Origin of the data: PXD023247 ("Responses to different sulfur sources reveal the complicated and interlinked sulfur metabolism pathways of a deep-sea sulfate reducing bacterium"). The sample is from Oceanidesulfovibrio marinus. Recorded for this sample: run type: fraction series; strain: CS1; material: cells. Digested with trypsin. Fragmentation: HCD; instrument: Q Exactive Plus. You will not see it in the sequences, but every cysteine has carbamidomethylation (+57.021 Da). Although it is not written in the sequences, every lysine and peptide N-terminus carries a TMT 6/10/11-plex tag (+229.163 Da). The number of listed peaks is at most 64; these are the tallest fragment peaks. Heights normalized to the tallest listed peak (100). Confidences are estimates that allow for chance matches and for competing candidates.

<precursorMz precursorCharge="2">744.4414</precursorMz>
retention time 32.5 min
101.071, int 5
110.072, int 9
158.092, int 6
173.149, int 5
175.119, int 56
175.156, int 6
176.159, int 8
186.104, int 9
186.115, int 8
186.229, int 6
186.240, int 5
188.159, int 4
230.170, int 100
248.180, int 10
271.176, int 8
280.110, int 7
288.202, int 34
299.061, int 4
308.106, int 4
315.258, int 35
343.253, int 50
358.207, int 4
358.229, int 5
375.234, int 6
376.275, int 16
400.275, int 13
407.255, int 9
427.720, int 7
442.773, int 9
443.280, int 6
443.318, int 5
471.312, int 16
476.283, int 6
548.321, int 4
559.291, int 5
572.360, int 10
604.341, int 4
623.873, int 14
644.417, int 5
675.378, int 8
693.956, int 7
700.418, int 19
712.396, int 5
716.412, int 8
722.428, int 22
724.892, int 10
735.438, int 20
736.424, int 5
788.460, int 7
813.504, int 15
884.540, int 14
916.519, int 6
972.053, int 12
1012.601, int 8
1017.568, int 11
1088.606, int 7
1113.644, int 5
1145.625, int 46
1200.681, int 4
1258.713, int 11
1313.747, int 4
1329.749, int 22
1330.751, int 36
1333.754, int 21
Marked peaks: 175.119 is y(1); 288.202 is y(2); 375.234 is y(3); 476.283 is y(4); 604.341 is y(5); 675.378 is y(6); 788.460 is y(7); 916.519 is y(8); 1017.568 is y(9); 1088.606 is y(10); 1145.625 is y(11); 343.253 is b(1); 400.275 is b(2); 471.312 is b(3); 572.360 is b(4); 700.418 is b(5); 813.504 is b(6); 884.540 is b(7); 1012.601 is b(8); 1113.644 is b(9); 1200.681 is b(10); 158.092 is y(1)-NH3; 271.176 is y(2)-NH3; 358.207 is y(3)-NH3; 315.258 is a(1); 443.318 is a(3); 735.438 is precursor-H2O++; 101.071 is imm Q; 230.170 is tag ion
Best candidate: IGATQLAQTSLR
Probability: 99%
Theoretical neutral mass: 1486.8670 Da
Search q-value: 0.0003
Precursor neutral mass: 1486.868 Da
Order not fixed by the main ion series: none